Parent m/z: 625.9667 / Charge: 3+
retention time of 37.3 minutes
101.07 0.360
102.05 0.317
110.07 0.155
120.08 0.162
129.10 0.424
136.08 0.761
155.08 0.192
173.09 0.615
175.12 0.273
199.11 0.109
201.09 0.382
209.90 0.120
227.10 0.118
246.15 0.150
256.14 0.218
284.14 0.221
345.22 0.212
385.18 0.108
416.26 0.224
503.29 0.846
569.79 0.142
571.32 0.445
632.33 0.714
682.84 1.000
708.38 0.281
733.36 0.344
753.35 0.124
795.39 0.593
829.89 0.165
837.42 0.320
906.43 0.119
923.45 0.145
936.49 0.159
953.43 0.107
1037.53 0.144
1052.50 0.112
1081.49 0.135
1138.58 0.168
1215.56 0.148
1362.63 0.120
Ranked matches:
#1 AEQGKFYEQYESAVAR (confidence 75%)
#2 other (confidence 25%)
Fragment annotation: 175.12 -> y_1, 246.15 -> y_2, 345.22 -> y_3, 416.26 -> y_4, 503.29 -> y_5, 632.33 -> y_6, 795.39 -> y_7, 923.45 -> y_8, 1052.50 -> y_9, 1215.56 -> y_10, 1362.63 -> y_11, 201.09 -> b_2, 953.43 -> b_8, 1081.49 -> b_9, 906.43 -> y_8-NH3, 829.89 -> y_14-NH3^2, 173.09 -> a_2, 101.07 -> imm(Q), 102.05 -> imm(E), 120.08 -> imm(F), 136.08 -> imm(Y)

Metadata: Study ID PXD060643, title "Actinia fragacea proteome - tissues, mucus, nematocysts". Material from Actinia fragacea was analysed. Conditions of this sample: extract: SDT buffer protein extract, trypsin digest. The proteins had been digested by trypsin. The spectra were recorded on Q Exactive HF.